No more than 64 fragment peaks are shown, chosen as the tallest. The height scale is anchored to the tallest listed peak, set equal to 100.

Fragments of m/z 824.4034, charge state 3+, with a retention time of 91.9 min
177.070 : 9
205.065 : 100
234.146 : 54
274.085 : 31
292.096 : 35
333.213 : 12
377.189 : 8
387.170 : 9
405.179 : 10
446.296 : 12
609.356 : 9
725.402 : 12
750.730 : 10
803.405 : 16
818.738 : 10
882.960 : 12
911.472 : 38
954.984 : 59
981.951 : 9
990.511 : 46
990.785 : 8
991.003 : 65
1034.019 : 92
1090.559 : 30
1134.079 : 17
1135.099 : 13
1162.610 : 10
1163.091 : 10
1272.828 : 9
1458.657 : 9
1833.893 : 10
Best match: M(+15.99)GSLSASGAEDIVERDDLYLVSK
Conf.: 0.99
Alternative assignments: none found
Molecular formula: C104H171N27O40S
Calculated mass: 2470.1897 Da
Precursor mass error: -0.6 ppm
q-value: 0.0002
Protein: LsmAD domain-containing protein (RvY_12119, A0A1D1VIB6)
Order not shown by the fragments: M1-G2, A9-D11, I12-L18, S22-K23
Fragment matches:
177.070 : 9 a2
205.065 : 100 b2
234.146 : 54 y2
274.085 : 31 b3-H2O
292.096 : 35 b3
333.213 : 12 y3
377.189 : 8 a4
387.170 : 9 b4-H2O
405.179 : 10 b4
446.296 : 12 y4
609.356 : 9 y5
725.402 : 12 y12++
750.730 : 10 ?
803.405 : 16 ?
818.738 : 10 prec-NH3+++
882.960 : 12 y15++
911.472 : 38 y16++
954.984 : 59 y17++
981.951 : 9 ?
990.511 : 46 y18++
990.785 : 8 ?
991.003 : 65 ?
1034.019 : 92 y19++
1090.559 : 30 y20++
1134.079 : 17 y21++
1135.099 : 13 ?
1162.610 : 10 ?
1163.091 : 10 ?
1272.828 : 9 ?
1458.657 : 9 ?
1833.893 : 10 ?

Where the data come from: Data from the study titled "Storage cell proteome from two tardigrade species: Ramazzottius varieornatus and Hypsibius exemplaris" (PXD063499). The study's record names Ramazzottius varieornatus and Hypsibius exemplaris. The sample: material: storage cells; treatment: starved 48 h. Digested with trypsin. The instrument in this experiment was Orbitrap Exploris 480; ions were fragmented by HCD.